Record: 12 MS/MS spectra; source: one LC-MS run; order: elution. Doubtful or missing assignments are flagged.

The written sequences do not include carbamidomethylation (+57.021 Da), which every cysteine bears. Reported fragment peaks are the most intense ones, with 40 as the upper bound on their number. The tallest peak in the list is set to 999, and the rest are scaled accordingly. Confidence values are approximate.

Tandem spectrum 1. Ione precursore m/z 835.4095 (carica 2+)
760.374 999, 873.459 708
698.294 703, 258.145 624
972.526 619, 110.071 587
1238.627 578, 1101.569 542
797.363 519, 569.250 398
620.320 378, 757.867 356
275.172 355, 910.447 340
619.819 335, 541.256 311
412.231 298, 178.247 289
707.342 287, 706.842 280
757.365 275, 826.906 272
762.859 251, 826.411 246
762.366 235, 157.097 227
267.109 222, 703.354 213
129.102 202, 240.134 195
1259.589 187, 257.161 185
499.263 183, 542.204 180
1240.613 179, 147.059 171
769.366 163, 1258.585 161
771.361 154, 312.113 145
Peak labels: none made
Hits: no peptide assigned

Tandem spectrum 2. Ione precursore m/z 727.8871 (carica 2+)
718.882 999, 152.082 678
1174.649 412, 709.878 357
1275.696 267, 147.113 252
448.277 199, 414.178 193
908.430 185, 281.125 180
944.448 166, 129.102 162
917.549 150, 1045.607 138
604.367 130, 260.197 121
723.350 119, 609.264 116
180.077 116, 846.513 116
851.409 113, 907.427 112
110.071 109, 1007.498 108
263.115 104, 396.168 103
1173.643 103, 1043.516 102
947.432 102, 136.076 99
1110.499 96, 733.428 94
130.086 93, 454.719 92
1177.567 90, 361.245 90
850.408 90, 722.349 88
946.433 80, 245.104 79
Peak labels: 110.071 -> imm(H); 129.102 -> y1-H2O; 130.086 -> y1-NH3; 147.113 -> y1; 260.197 -> y2; 361.245 -> y3; 448.277 -> y4; 454.719 -> b8++; 604.367 -> y6; 718.882 -> p-H2O++; 723.350 -> b6; 851.409 -> b7; 908.430 -> b8; 1007.498 -> b9; 1173.643 -> y11; 1177.567 -> b11-H2O
Hits:
  [Carbamyl]-HTEQALQGVSTLK (confidence 65%)

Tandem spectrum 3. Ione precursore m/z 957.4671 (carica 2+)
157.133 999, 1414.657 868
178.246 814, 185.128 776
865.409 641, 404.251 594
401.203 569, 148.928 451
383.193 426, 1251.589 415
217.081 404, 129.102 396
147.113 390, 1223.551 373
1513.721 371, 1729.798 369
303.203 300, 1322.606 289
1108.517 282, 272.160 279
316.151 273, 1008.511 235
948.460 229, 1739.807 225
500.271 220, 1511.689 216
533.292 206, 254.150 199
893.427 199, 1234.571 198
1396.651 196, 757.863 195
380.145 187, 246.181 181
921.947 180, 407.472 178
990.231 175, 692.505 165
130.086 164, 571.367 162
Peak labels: 129.102 -> y1-H2O; 130.086 -> y1-NH3; 147.113 -> y1; 157.133 -> a2; 185.128 -> b2; 217.081 -> int. SE; 246.181 -> y2; 254.150 -> b3-H2O; 272.160 -> b3; 303.203 -> y3; 316.151 -> int. SEV; 383.193 -> b4-H2O; 401.203 -> b4; 404.251 -> y4; 500.271 -> b5; 533.292 -> y5; 865.409 -> y14++; 921.947 -> y15++; 948.460 -> p-H2O++; 1008.511 -> y8; 1251.589 -> y10; 1396.651 -> y11-H2O; 1414.657 -> y11; 1513.721 -> y12; 1729.798 -> y14
Hits:
  AISEVYNEW[Trp->Kynurenin]REETGVK (confidence 70%)

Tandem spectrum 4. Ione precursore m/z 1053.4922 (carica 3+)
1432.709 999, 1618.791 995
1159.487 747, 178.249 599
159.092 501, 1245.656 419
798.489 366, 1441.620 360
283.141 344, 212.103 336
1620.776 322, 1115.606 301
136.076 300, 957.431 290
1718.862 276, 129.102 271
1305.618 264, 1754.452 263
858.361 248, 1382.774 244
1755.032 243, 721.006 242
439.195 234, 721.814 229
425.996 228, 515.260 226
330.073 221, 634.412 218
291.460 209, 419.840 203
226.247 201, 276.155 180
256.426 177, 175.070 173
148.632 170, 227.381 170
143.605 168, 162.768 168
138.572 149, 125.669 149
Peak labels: 129.102 -> a2; 136.076 -> imm(Y); 159.092 -> imm(W); 212.103 -> int. PN; 276.155 -> y2; 283.141 -> int. PNA; 439.195 -> int. HVSD; 798.489 -> y7; 858.361 -> b7; 957.431 -> b8; 1115.606 -> y10; 1159.487 -> b10; 1432.709 -> y13; 1441.620 -> b13; 1618.791 -> y14
Hits:
  GVE[Methyl]EEYHVSDPNAVWGMESTEARPVVEK (confidence 10%)
  GVEE[Methyl]EYHVSDPNAVWGMESTEARPVVEK (confidence 10%)
  GVEEE[Methyl]YHVSDPNAVWGMESTEARPVVEK (confidence 10%)
These differ only in where the modification sits.

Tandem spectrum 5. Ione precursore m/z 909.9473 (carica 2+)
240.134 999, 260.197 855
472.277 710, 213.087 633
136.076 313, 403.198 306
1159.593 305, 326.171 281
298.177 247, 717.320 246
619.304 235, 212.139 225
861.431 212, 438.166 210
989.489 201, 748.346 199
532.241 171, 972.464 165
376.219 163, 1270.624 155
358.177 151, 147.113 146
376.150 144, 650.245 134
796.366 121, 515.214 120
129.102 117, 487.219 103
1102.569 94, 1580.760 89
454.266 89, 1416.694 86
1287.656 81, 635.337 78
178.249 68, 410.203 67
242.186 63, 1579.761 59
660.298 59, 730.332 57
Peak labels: 129.102 -> y1-H2O; 136.076 -> imm(Y); 147.113 -> y1; 212.139 -> a2; 240.134 -> b2; 376.219 -> y3; 403.198 -> b3; 515.214 -> b4-NH3; 532.241 -> b4; 619.304 -> y5; 660.298 -> b5; 717.320 -> b6; 730.332 -> y6-H2O; 748.346 -> y6; 861.431 -> y7; 972.464 -> y8-NH3; 989.489 -> y8; 1102.569 -> y9; 1159.593 -> y10; 1270.624 -> y11-NH3; 1287.656 -> y11; 1416.694 -> y12; 1579.761 -> y13; 1580.760 -> y13 iso1
Hits:
  [Delta:H(2)C(2)]-VNYEQGIQLENETQK (confidence 85%)

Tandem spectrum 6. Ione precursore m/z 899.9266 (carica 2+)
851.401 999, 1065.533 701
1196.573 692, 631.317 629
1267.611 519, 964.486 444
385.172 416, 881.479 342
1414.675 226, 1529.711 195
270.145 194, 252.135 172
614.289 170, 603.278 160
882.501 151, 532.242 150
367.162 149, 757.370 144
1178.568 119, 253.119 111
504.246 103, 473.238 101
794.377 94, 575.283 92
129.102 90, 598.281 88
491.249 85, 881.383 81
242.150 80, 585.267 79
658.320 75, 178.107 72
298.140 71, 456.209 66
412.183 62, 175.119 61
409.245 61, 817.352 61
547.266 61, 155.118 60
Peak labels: 175.119 -> y1; 242.150 -> a2; 252.135 -> b2-H2O; 253.119 -> b2-NH3; 270.145 -> b2; 367.162 -> b3-H2O; 385.172 -> b3; 504.246 -> a4; 532.242 -> b4; 575.283 -> a5; 585.267 -> b5-H2O; 603.278 -> b5; 614.289 -> y6-NH3; 631.317 -> y6; 794.377 -> y7; 817.352 -> b7-H2O; 851.401 -> y8; 964.486 -> y9; 1065.533 -> y10; 1178.568 -> y11-H2O; 1196.573 -> y11; 1267.611 -> y12; 1414.675 -> y13; 1529.711 -> y14
Hits:
  [Delta:H(2)C(2)]-DKDFAMTIGYPGSTNR (confidence 85%)

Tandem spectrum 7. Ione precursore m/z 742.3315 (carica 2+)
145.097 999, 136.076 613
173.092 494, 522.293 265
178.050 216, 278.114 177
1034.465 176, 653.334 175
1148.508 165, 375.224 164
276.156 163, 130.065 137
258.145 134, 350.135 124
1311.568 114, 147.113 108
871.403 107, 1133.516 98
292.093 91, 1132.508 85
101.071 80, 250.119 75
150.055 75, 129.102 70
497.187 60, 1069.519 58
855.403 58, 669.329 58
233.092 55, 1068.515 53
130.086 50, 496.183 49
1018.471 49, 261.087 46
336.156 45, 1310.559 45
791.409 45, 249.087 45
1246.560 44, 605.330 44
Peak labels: 129.102 -> y1-H2O; 130.086 -> y1-NH3; 136.076 -> imm(Y); 145.097 -> a2; 147.113 -> y1; 173.092 -> b2; 250.119 -> int. YN-CO; 258.145 -> y2-H2O; 276.156 -> y2; 278.114 -> int. YN; 336.156 -> b3; 375.224 -> y3; 496.183 -> int. NYW[Dioxidation]; 497.187 -> int. W[Dioxidation]MF; 522.293 -> y4; 653.334 -> y5; 871.403 -> y6; 1034.465 -> y7; 1148.508 -> y8; 1311.568 -> y9
Hits:
  TAYNYW[Dioxidation]MFVEK (confidence 90%)

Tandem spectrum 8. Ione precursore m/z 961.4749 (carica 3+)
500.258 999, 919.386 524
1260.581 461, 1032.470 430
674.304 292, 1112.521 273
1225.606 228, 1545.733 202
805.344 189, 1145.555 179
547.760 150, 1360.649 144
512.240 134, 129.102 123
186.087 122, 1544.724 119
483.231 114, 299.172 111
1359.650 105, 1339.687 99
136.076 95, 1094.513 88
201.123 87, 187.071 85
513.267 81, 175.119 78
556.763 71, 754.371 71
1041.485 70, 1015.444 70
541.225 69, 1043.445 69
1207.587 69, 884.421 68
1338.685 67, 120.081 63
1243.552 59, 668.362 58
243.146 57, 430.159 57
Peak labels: 175.119 -> y1; 187.071 -> b2; 299.172 -> int. LGQ; 430.159 -> b4; 483.231 -> y4-NH3; 500.258 -> y4; 512.240 -> b10-H2O++; 541.225 -> b5-NH3; 754.371 -> b7; 1041.485 -> b10
Hits:
  DAENKPVEGTPILGQVDILN[Deamidated]M[Oxidation]MPNNR (confidence 25%)
  DAENKPVEGTPILGQVDILNM[Oxidation]MPNNR at M+1 (confidence 15%)
  DAENKPVEGTPILGQVDILNMM[Oxidation]PNNR at M+1 (confidence 10%)
  DAENKPVEGTPILGQ[Deamidated]VDILNM[Oxidation]MPNNR (confidence 5%)

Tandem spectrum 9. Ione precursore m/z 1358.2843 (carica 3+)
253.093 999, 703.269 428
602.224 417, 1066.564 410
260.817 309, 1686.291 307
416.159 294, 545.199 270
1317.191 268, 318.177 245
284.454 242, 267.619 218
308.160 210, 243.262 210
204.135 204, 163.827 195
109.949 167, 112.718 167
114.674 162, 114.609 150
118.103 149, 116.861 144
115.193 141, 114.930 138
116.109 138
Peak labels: 204.135 -> y2; 253.093 -> b2; 318.177 -> y3; 416.159 -> b3; 545.199 -> b4; 602.224 -> b5; 703.269 -> b6; 1066.564 -> y9
Hits:
  DHYEGTPLSTLNDCGQGNWDMPYRPTPLVFEYNGK at M+1 (confidence 60%)

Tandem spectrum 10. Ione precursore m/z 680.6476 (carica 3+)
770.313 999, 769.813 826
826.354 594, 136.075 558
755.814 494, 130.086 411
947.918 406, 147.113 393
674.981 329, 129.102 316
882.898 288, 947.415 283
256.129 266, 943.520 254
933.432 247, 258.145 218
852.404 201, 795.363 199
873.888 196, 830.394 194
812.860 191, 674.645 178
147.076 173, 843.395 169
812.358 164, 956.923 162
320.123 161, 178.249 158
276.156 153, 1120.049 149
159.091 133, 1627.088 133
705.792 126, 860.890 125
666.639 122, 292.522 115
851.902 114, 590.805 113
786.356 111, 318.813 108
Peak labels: 129.102 -> y1-H2O; 130.086 -> y1-NH3; 136.075 -> imm(Y); 147.076 -> a2; 147.113 -> y1; 258.145 -> y2-H2O; 276.156 -> y2; 320.123 -> b3-H2O; 674.645 -> p-H2O+++; 674.981 -> p-H2O+++ iso1; 786.356 -> y13-H2O++; 795.363 -> y13++; 843.395 -> y14-NH3++; 851.902 -> y14++; 852.404 -> y14++ iso1; 933.432 -> y15++
Hits:
  SSYLCFLPTTSNELLEK with a calcium ion in place of two protons (+37.947 Da); the site is not settled (confidence 40%)

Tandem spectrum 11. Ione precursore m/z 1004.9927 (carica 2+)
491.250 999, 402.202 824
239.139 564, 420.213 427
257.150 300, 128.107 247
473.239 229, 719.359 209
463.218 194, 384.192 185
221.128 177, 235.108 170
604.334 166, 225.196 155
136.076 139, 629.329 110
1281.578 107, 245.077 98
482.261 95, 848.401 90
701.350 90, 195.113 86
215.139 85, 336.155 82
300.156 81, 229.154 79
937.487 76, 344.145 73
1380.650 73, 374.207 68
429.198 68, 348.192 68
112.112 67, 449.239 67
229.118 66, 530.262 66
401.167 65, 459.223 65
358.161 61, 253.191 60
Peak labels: 112.112 -> a1; 136.076 -> imm(Y); 225.196 -> a2; 253.191 -> b2; 482.261 -> b4; 629.329 -> b5; 937.487 -> y7; 1281.578 -> y10; 1380.650 -> y11
Hits:
  [Delta:H(2)C(2)]-LIDNFVNDDLSNWYVR (confidence 40%)

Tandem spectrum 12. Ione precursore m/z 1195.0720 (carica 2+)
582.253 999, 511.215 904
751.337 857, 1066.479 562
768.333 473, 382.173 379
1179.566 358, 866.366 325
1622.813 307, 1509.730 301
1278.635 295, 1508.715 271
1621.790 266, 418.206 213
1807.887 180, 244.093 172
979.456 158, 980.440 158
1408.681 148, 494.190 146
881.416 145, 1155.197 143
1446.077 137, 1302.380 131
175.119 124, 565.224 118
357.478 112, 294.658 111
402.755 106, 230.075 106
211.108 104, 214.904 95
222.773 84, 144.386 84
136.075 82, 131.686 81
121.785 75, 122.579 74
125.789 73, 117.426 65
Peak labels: 175.119 -> y1; 211.108 -> b2; 244.093 -> int. NE; 382.173 -> b4; 418.206 -> y3; 494.190 -> b5-NH3; 511.215 -> b5; 565.224 -> b6-NH3; 582.253 -> b6; 751.337 -> y6; 768.333 -> b7; 866.366 -> y7; 881.416 -> b8; 979.456 -> y8; 1066.479 -> y9; 1179.566 -> y10; 1278.635 -> y11; 1508.715 -> y13; 1509.730 -> y13 iso1; 1807.887 -> y15
Hits:
  IN[Ammonia-loss]GNEAWLTEVLSLDGFENER (confidence 55%)
  INGN[Ammonia-loss]EAWLTEVLSLDGFENER (confidence 15%)
These differ only in where the modification sits.

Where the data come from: Material from Prevotella intermedia ATCC 25611 = DSM 20706 was analysed. Conditions of this sample: strain: ATCC 25611. The protease used was trypsin. Instrument | Orbitrap Fusion Lumos.